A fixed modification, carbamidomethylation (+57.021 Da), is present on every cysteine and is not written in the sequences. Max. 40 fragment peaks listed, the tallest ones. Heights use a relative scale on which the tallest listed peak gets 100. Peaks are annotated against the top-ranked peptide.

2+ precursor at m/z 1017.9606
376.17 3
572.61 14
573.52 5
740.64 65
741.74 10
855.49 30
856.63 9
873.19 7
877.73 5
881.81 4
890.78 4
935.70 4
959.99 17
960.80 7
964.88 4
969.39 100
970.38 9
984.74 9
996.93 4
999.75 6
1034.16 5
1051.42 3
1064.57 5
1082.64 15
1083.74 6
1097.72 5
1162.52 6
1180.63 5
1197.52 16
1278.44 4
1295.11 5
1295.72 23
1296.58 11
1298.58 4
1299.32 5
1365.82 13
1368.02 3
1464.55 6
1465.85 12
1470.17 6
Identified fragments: no assignments
Assignment: none found
Measured neutral mass: 2033.907 Da

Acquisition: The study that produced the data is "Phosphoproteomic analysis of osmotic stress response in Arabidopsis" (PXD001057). The biological material was derived from Arabidopsis thaliana. Recorded for this sample: strain: Columbia-0; genotype: wild type; time: 10 d growth, 5 min treatment; medium: modified Murashige and Skoog liquid medium with 1% sucrose; extract: soluble fraction, phosphopeptides enriched by TiO2; fraction: SCX fraction 5. Instrument = LTQ Orbitrap. Expect fragment mass errors of up to 0.5 m/z.